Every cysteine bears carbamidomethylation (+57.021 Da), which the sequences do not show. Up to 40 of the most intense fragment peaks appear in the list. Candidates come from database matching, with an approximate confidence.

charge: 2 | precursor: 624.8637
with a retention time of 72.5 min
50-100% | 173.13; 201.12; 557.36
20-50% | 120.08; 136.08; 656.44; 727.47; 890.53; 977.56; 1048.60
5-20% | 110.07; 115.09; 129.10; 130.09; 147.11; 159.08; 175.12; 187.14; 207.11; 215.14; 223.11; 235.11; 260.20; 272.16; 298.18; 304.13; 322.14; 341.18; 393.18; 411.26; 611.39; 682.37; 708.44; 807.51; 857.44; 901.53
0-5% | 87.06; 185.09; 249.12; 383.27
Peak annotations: y1 +K (147.11), y2 +L (260.20), y5 +PSI (557.36), y6 +V (656.44), y7 +A (727.47), y8 +Y (890.53), y9 +S (977.56), y10 +A (1048.60), b2 +SL (201.12), b3 +A (272.16), y1-H2O (129.10), y1-NH3 (130.09), b4-H2O (341.18), a2 (173.13), AS internal (159.08), PS internal (185.09), YA-CO internal (207.11), YA internal (235.11), PSI internal (298.18), ASY-H2O internal (304.13), ASY internal (322.14), ASYA internal (393.18), PSIL internal (411.26), imm Y (136.08)
First choice: SLASYAVPSILK
Chance of being right: 0.99
PTMs: none
Calculated mass: 1247.7125 Da
Matched intensity: 80%
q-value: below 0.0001
Neutral mass: 1247.713 Da
Stretches of unproven order: S1-L2, P8-I10
Likely co-fragmented peptide: ILRLDPVTGNITSAYLK/3 at m/z 625.36, with b5 (611.39), y6 (682.37), b6 (708.44), b7 (807.51)

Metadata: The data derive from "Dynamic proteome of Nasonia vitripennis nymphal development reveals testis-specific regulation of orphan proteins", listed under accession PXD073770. The sample material stems from Nasonia vitripennis. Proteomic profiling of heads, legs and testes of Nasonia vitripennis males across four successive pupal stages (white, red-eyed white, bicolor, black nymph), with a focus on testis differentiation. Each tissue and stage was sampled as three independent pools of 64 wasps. Digestion: trypsin. Note that the instrument was Q Exactive HF.